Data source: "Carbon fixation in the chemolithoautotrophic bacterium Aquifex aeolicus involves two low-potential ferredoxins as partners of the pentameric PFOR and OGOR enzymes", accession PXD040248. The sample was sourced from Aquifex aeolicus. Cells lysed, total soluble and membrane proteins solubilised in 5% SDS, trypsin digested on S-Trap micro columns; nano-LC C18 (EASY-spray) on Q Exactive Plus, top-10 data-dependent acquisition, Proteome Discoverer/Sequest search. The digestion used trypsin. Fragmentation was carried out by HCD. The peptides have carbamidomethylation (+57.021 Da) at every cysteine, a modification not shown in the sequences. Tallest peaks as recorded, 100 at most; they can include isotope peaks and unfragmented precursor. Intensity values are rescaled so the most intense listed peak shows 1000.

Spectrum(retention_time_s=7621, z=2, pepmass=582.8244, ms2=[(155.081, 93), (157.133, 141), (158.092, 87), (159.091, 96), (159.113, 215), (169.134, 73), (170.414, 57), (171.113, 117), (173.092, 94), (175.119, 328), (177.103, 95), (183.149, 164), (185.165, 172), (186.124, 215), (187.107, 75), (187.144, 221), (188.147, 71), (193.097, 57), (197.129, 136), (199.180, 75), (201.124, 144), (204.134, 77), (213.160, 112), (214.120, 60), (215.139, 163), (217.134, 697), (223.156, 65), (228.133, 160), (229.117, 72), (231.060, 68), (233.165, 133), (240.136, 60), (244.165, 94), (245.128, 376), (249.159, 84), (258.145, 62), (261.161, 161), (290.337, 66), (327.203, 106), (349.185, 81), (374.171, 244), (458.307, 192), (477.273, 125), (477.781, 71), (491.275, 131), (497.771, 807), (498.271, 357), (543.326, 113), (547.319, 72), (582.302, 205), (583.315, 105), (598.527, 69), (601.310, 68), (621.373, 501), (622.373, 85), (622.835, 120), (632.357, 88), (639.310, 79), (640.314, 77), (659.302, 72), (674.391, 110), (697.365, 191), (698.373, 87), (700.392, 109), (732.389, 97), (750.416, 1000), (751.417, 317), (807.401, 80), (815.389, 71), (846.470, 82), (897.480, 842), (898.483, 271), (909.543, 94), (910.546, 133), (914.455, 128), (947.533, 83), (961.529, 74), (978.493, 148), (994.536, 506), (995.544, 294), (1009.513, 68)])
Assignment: GLPFEYGLIR - very strong
Modifications: none
Cleavages seen: 6 of 9
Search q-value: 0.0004
Source protein: Amidophosphoribosyltransferase (purF, O67236)
Protein positions: 308-317
Organism: Aquifex aeolicus
Measured neutral mass: 1163.634 Da
Peak identities: 158.092 y1-17, 171.113 b2, 175.119 y1, 374.171 internal PFE, 458.307 y4, 497.771 y8^2, 498.271 y8^2 M+1, 621.373 y5, 622.373 y5 M+1, 750.416 y6, 751.417 y6 M+1, 897.480 y7, 898.483 y7 M+1, 994.536 y8, 995.544 y8 M+1